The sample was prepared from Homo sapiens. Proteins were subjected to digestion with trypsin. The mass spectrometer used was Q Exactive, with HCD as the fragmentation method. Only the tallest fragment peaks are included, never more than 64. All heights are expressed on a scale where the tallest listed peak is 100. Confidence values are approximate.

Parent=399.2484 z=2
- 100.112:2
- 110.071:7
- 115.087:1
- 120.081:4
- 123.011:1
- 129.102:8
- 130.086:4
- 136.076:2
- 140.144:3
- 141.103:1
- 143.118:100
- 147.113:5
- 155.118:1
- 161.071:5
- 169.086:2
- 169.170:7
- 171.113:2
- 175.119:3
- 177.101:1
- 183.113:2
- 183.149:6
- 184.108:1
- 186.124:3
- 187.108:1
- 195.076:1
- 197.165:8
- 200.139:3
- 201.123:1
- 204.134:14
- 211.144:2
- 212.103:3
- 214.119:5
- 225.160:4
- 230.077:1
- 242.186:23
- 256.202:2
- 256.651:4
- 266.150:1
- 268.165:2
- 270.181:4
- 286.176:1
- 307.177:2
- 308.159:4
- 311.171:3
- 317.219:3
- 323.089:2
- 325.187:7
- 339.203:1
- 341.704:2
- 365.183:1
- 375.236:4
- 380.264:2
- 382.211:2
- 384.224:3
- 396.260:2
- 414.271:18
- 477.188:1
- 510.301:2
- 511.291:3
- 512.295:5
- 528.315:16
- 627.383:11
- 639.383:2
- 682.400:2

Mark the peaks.
| m/z | ion |
|---|---|
| 147.113 | y1 +K |
| 204.134 | y2 +G |
| 317.219 | y3 +I |
| 414.271 | y4 +P |
| 528.315 | y5 +N |
| 627.383 | y6 +V |
| 171.113 | b1 +[Carbamidomethyl]-I |
| 270.181 | b2 +V |
| 384.224 | b3 +N |
| 129.102 | y1-H2O |
| 130.086 | y1-NH3 |
| 186.124 | y2-H2O |
| 187.108 | y2-NH3 |
| 396.260 | y4-H2O |
| 511.291 | y5-NH3 |
| 143.118 | a1 |
| 242.186 | a2 |
| 183.149 | int(PI-CO) |
| 184.108 | int(NP-CO) |
| 211.144 | int(PI) |
| 212.103 | int(NP) |
| 214.119 | int(VN) |
| 268.165 | int(PIG) |
| 311.171 | int(VNP) |
| 325.187 | int(NPI) |
| 382.211 | int(NPIG) |

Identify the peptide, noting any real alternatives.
{"[Carbamidomethyl]-IVNPIGK": "90%"}